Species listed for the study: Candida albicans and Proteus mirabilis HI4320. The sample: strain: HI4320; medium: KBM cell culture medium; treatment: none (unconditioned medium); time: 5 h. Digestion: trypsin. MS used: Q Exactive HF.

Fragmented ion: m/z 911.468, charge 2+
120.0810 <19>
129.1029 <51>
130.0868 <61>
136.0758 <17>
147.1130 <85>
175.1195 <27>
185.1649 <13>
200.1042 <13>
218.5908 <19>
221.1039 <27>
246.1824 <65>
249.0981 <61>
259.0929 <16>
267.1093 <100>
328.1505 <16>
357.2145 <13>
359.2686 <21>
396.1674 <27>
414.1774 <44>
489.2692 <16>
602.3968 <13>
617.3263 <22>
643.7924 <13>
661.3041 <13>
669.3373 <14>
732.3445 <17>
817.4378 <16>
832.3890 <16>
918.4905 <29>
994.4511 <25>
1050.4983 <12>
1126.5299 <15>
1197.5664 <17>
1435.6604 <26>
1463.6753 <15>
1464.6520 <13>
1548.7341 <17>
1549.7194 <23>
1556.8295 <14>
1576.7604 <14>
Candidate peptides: {"EHFFNRYPETAALVK": "high, 99%"}
Elemental formula: C85H124N22O23
Theoretical neutral mass: 1820.9210 Da
Bonds covered: 8 of 14
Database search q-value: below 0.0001
Organism: Proteus mirabilis
Stretches of unproven order: E1-H2, F4-Y7, P8-E9
Assigned peaks:
120.0810 <19> [F immonium]
129.1029 <51> [y1-H2O]
130.0868 <61> [y1-NH3]
136.0758 <17> [Y immonium]
147.1130 <85> [y1]
175.1195 <27> [none]
185.1649 <13> [none]
200.1042 <13> [none]
218.5908 <19> [none]
221.1039 <27> [none]
246.1824 <65> [y2]
249.0981 <61> [b2-H2O]
259.0929 <16> [none]
267.1093 <100> [b2]
328.1505 <16> [PET internal]
357.2145 <13> [y7-H2O++]
359.2686 <21> [y3]
396.1674 <27> [b3-H2O]
414.1774 <44> [b3]
489.2692 <16> [none]
602.3968 <13> [y6]
617.3263 <22> [none]
643.7924 <13> [none]
661.3041 <13> [b10++]
669.3373 <14> [none]
732.3445 <17> [b12++]
817.4378 <16> [none]
832.3890 <16> [none]
918.4905 <29> [none]
994.4511 <25> [b7]
1050.4983 <12> [none]
1126.5299 <15> [none]
1197.5664 <17> [none]
1435.6604 <26> [none]
1463.6753 <15> [b12]
1464.6520 <13> [none]
1548.7341 <17> [none]
1549.7194 <23> [none]
1556.8295 <14> [none]
1576.7604 <14> [b13]